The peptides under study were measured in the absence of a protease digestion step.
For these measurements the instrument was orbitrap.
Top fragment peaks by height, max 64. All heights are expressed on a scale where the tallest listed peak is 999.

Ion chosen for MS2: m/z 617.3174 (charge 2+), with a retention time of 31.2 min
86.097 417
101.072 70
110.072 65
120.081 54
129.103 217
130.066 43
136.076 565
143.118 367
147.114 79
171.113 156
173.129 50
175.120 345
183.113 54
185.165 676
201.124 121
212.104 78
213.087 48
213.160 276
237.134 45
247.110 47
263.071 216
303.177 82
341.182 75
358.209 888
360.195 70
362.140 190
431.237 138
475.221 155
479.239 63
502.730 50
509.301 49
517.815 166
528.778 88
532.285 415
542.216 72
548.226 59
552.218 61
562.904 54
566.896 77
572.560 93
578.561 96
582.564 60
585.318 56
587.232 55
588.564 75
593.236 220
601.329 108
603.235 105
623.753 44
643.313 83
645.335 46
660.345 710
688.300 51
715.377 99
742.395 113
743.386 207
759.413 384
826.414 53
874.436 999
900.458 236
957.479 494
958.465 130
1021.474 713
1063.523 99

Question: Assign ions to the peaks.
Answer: 175.120 -> y1 +R, 303.177 -> y2 +Q, 431.237 -> y3 +Q, 532.285 -> y4 +T, 660.345 -> y5 +Q, 759.413 -> y6 +V, 874.436 -> y7 +D, 1021.474 -> y8 +M[Oxidation], 213.160 -> b2 +LV, 360.195 -> b3 +M[Oxidation], 475.221 -> b4 +D, 643.313 -> y5-NH3, 742.395 -> y6-NH3, 957.479 -> y8-CH4SO, 502.730 -> y8-NH3^2, 185.165 -> a2, 585.318 -> precursor-CH4SO^2, 247.110 -> internal VM[Oxidation], 263.071 -> internal M[Oxidation]D, 362.140 -> internal VM[Oxidation]D, 86.097 -> imm(L/I), 101.072 -> imm(Q)

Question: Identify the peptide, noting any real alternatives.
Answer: LVM[Oxidation]DVQTQQR
Confidence in the match: confident